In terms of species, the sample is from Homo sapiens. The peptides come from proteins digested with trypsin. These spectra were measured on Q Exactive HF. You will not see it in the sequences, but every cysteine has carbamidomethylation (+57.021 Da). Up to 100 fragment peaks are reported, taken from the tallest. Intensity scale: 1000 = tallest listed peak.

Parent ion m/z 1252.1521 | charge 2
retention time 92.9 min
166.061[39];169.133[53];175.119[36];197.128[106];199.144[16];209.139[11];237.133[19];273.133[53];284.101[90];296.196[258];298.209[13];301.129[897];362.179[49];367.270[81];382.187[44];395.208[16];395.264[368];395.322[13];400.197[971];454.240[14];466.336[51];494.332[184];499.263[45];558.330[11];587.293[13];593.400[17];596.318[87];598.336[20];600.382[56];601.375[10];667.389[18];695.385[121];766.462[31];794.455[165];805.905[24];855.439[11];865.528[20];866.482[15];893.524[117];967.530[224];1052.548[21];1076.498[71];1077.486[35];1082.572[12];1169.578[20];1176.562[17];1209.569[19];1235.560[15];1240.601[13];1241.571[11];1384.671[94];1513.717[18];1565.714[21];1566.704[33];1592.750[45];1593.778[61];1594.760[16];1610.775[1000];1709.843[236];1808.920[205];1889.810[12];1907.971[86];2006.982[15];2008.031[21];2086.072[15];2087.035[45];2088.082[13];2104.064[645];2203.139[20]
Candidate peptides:
1) YHVPVVVVPEGSASDTHEQAILR - 99%
Modifications: none
Molecular formula: C111H175N31O35
Precursor error: +1.2 ppm
Share of listed intensity explained: 78%
Bond coverage: 13 of 22
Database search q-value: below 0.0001
Protein: Dolichyl-diphosphooligosaccharide--protein glycosyltransferase subunit 2 (RPN2, P04844)
Location: 267-289
Order not fixed by the main ion series: Y1-H2, P4-V5, G11-A13, S14-D15, H17-E18, Q19-L22
Peak labels:
- 175.119: y1
- 600.382: y5
- 866.482: y7
- 967.530: y8
- 1169.578: y10
- 1384.671: y13
- 1513.717: y14
- 1610.775: y15
- 1709.843: y16
- 1808.920: y17
- 1907.971: y18
- 1052.548: y20++
- 301.129: b2
- 400.197: b3
- 596.318: b5
- 695.385: b6
- 794.455: b7
- 893.524: b8
- 1592.750: y15-H2O
- 2086.072: y20-H2O
- 382.187: b3-H2O
- 273.133: a2
- 667.389: a6
- 766.462: a7
- 865.528: a8
- 169.133: int(VP-CO)
- 197.128: int(VP)
- 199.144: int(VV)
- 209.139: int(HV-CO)
- 237.133: int(HV)
- 296.196: int(VPV)
- 395.264: int(VPVV)
- 494.332: int(PVVVV)